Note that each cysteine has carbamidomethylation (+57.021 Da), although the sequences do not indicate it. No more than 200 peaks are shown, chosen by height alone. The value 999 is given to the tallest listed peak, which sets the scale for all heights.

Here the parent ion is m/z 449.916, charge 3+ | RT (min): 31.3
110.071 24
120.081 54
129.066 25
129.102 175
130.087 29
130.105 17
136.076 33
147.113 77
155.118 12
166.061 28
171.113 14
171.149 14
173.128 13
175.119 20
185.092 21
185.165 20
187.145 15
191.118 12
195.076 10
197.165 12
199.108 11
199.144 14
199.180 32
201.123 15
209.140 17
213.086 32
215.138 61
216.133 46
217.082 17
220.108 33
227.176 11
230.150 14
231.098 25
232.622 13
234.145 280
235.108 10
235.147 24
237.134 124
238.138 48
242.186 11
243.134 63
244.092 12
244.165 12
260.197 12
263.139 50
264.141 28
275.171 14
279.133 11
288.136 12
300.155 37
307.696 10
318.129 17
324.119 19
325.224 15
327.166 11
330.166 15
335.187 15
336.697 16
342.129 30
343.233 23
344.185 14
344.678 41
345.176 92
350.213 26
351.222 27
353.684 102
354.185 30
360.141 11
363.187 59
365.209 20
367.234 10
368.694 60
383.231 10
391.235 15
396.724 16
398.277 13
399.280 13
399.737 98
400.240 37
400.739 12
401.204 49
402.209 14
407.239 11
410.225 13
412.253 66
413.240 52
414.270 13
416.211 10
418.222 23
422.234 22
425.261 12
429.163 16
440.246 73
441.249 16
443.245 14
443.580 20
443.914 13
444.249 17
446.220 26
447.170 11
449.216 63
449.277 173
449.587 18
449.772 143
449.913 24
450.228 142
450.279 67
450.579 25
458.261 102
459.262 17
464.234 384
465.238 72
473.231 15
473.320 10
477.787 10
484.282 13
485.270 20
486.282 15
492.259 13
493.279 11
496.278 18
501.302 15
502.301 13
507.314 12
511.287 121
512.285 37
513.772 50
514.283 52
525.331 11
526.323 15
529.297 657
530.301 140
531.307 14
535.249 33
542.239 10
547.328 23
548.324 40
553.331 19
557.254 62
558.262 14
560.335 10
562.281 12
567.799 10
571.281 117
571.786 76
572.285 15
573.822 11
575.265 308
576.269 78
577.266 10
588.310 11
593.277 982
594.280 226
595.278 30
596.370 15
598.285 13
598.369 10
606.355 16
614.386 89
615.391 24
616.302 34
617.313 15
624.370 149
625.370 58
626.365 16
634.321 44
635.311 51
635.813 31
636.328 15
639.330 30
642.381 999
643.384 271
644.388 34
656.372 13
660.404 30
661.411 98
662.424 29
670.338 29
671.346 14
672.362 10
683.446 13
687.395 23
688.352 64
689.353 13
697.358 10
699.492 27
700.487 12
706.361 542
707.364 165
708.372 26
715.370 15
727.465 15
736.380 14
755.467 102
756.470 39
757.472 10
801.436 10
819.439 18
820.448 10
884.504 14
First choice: KTLDALIETESK
Conf.: 99%
Modifications: none; Cleavages seen: 10 of 11; Observed mass: 1346.726 Da; Order not fixed by the main ion series: K1-T2
Peak labels: 129.102 y1-H2O, 130.087 y1-NH3, 130.105 y1-H2O iso1, 147.113 y1, 187.145 TL-CO internal, 199.180 LI-CO internal, 213.086 ET-H2O internal, 215.138 TL internal, 216.133 y2-H2O, 217.082 ES internal, 227.176 LI internal, 230.150 b2, 231.098 ET internal, 232.622 y4^2+, 234.145 y2, 235.147 y2 iso1, 243.134 IE internal, 288.136 y5-H2O^2+, 300.155 LDA internal, 318.129 TES internal, 325.224 b3-H2O, 330.166 TLD internal, 342.129 ETE-H2O internal, 343.233 b3, 344.678 y6-H2O^2+, 345.176 y3-H2O, 353.684 y6^2+, 354.185 y6^2+ iso1, 360.141 ETE internal, 363.187 y3, 401.204 TLDA internal, 402.209 TLDA internal iso1, 410.225 y7^2+, 413.240 LDAL internal, 440.246 b4-H2O, 441.249 b4-H2O iso1, 446.220 y4-H2O, 447.170 ETES internal, 449.913 p^3+, 458.261 b4, 459.262 b4 iso1, 464.234 y4, 465.238 y4 iso1, 493.279 b9^2+, 501.302 a5, 511.287 b5-H2O, 529.297 b5, 530.301 b5 iso1, 531.307 b5 iso2, 575.265 y5-H2O, 576.269 y5-H2O iso1, 593.277 y5, 594.280 y5 iso1, 595.278 y5 iso2, 614.386 a6, 615.391 a6 iso1, 624.370 b6-H2O, 625.370 b6-H2O iso1, 642.381 b6, 643.384 b6 iso1, 644.388 b6 iso2, 688.352 y6-H2O, 689.353 y6-H2O iso1, 706.361 y6, 707.364 y6 iso1, 708.372 y6 iso2, 727.465 a7, 755.467 b7, 756.470 b7 iso1, 757.472 b7 iso2, 801.436 y7-H2O, 819.439 y7, 820.448 y7 iso1, 884.504 b8

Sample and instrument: Sample details: run type: standard. Dissociation method: HCD. Source: synthetic peptides.